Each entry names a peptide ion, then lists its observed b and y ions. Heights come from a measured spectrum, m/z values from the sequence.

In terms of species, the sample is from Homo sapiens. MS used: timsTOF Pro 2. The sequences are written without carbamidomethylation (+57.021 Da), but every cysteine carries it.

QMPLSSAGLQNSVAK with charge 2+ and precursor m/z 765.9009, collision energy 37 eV
404.250 → 79 "y4"
470.243 → 42 "b4"
518.293 → 17 "y5"
557.275 → 23 "b5"
646.352 → 62 "y6"
759.436 → 41 "y7"
816.457 → 100 "y8"
887.495 → 32 "y9"
974.527 → 53 "y10"
1061.559 → 24 "y11"
1271.695 → 8 "y13"

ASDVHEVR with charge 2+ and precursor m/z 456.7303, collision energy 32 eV
274.187 → 100 "y2"
403.230 → 41 "y3"
510.231 → 22 "b5"
540.289 → 58 "y4"
639.273 → 24 "b6"
639.357 → 42 "y5"
754.384 → 26 "y6"
841.416 → 15 "y7"

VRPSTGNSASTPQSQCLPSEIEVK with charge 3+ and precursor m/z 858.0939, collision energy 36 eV
256.177 → 56 "b2"
356.690 → 56 "b7++"
375.224 → 14 "y3"
400.206 → 43 "b8++"
440.262 → 24 "b4"
488.308 → 36 "y4"
529.765 → 35 "b11++"
541.309 → 45 "b5"
578.291 → 52 "b12++"
598.331 → 34 "b6"
601.808 → 59 "y10++"
617.350 → 30 "y5"
642.321 → 35 "b13++"
685.837 → 65 "b14++"
704.383 → 36 "y6"
712.374 → 26 "b7"
749.866 → 46 "b15++"
757.880 → 100 "y13++"
799.406 → 29 "b8"
801.435 → 48 "y7"
808.403 → 43 "y14++"
829.881 → 52 "b16++"
870.443 → 34 "b9"
886.423 → 64 "b17++"
887.438 → 21 "y16++"
914.519 → 61 "y8"
934.950 → 29 "b18++"
957.475 → 54 "b10"
1058.522 → 62 "b11"
1074.550 → 31 "y9"
1099.529 → 19 "b21++"
1164.050 → 16 "b22++"
1202.609 → 25 "y10"
1289.641 → 28 "y11"
1417.699 → 6 "y12"
1514.752 → 30 "y13"

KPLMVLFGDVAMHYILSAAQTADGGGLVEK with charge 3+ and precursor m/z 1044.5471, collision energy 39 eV
375.224 → 41 "y3"
659.372 → 27 "y7"
682.432 → 43 "b6"
720.381 → 40 "b13++"
774.399 → 20 "y8"
801.912 → 62 "b14++"
845.436 → 15 "y9"
858.454 → 38 "b15++"
914.996 → 46 "b16++"
915.473 → 50 "y18++"
946.484 → 45 "y10"
958.512 → 59 "b17++"
994.031 → 50 "b18++"
1016.512 → 57 "y20++"
1029.549 → 48 "b19++"
1074.543 → 30 "y11"
1093.579 → 100 "b20++"
1145.580 → 29 "y12"
1171.654 → 34 "b11"
1179.621 → 39 "b22++"
1216.617 → 29 "y13"
1265.645 → 37 "b24++"
1282.147 → 40 "y25++"
1303.649 → 43 "y14"
1428.743 → 28 "b28++"

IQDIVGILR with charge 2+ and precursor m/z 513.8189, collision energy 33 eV
357.177 → 30 "b3"
458.309 → 100 "y4"
557.377 → 66 "y5"
569.329 → 47 "b5"
670.461 → 15 "y6"
785.488 → 97 "y7"
913.547 → 21 "y8"

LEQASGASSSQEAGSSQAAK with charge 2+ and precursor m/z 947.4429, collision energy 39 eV
218.150 → 52 "y2"
289.187 → 73 "y3"
371.193 → 100 "b3"
417.246 → 58 "y4"
442.230 → 68 "b4"
504.278 → 60 "y5"
529.262 → 48 "b5"
586.283 → 65 "b6"
591.310 → 51 "y6"
648.331 → 50 "y7"
657.320 → 51 "b7"
719.368 → 51 "y8"
744.352 → 93 "b8"
831.384 → 49 "b9"
976.469 → 20 "y10"
1046.475 → 35 "b11"
1063.501 → 11 "y11"
1150.533 → 46 "y12"
1237.566 → 28 "y13"
1246.555 → 52 "b13"
1308.603 → 25 "y14"
1365.624 → 68 "y15"
1452.656 → 64 "y16"
1523.693 → 39 "y17"
1676.736 → 33 "b18"

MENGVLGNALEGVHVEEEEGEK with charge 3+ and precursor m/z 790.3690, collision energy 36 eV
261.090 → 30 "b2"
375.133 → 31 "b3"
462.219 → 43 "y4"
531.223 → 44 "b5"
591.262 → 55 "y5"
592.775 → 87 "y10++"
621.286 → 60 "y11++"
644.307 → 39 "b6"
720.305 → 38 "y6"
777.868 → 52 "y14++"
834.889 → 50 "y15++"
849.347 → 77 "y7"
863.400 → 100 "y16++"
886.409 → 41 "b9"
919.942 → 62 "y17++"
997.987 → 48 "y19++"
999.493 → 73 "b10"
1055.008 → 57 "y20++"
1085.475 → 46 "y9"
1184.543 → 35 "y10"
1241.564 → 16 "y11"
1370.607 → 36 "y12"